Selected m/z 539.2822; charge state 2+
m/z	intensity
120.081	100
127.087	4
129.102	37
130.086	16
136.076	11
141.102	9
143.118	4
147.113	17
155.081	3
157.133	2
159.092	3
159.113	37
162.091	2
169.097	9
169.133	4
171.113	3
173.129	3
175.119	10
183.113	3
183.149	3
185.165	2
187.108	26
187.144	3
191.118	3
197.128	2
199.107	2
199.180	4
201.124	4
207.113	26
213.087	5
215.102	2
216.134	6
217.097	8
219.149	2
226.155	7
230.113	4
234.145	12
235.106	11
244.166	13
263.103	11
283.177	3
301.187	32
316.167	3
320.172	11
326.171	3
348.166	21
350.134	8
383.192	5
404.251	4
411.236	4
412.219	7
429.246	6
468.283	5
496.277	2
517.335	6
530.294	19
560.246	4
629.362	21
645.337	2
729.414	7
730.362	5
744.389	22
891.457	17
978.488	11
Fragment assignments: {"F immonium": 120.081, "a2": 159.113, "y1-H2O": 129.102, "y3": 301.187, "int. SF-CO": 207.113, "b2": 187.108, "y7": 744.389, "y6": 629.362, "y5": 530.294, "y8": 891.457, "y1": 147.113, "y1-NH3": 130.086, "y2": 244.166, "int. FD": 263.103, "int. SF": 235.106, "y9": 978.488, "b2-H2O": 169.097, "int. SF-H2O": 217.097, "int. SFD": 350.134, "y2-H2O": 226.155, "y4-NH3": 412.219, "y4": 429.246, "int. TQ": 230.113, "y4-H2O": 411.236, "int. GP-CO": 127.087, "int. VT": 201.124, "int. VT-H2O": 183.113, "int. GP": 155.081, "int. VT-CO": 173.129, "y3-H2O": 283.177, "b3-H2O": 316.167, "int. DV": 215.102}
Sequence: VSFDVTQGPK, 0.99
Monoisotopic mass: 1076.5502 Da
Precursor mass error: -0.3 ppm

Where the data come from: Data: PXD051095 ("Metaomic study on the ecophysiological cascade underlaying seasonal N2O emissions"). Recorded for this sample: organism: wastewater treatment plant microbial community; extract: total protein, tryptic peptides. Cleavage enzyme: trypsin. Acquisition: HCD on Q Exactive Plus.